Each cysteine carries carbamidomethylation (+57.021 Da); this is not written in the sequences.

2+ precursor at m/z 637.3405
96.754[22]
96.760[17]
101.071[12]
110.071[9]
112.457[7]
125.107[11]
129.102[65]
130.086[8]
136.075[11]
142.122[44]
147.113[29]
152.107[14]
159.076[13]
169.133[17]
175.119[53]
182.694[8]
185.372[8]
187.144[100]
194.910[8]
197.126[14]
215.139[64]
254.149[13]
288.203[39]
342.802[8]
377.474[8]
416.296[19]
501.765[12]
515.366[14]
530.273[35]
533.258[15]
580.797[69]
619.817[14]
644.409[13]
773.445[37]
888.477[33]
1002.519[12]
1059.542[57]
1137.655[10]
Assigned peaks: 159.076 -> int TG, 175.119 -> y1, 187.144 -> a2, 197.126 -> b2-H2O, 215.139 -> b2, 254.149 -> b3-H2O, 288.203 -> y2, 416.296 -> y3, 501.765 -> y8++, 515.366 -> y4, 530.273 -> y9++, 580.797 -> y10++, 644.409 -> y5, 773.445 -> y6, 888.477 -> y7, 1002.519 -> y8, 1059.542 -> y9
Top candidate: LTGNDEEVKLR, likely; alternatively LTGNDEEVKIR, long shot
Precursor neutral mass: 1272.666 Da

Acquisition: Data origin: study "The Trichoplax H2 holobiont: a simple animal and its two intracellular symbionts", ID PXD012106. Organism(s): Trichoplax sp. H2. Peptides were produced with trypsin as the protease. The instrument was Q Exactive, and the fragmentation method was HCD.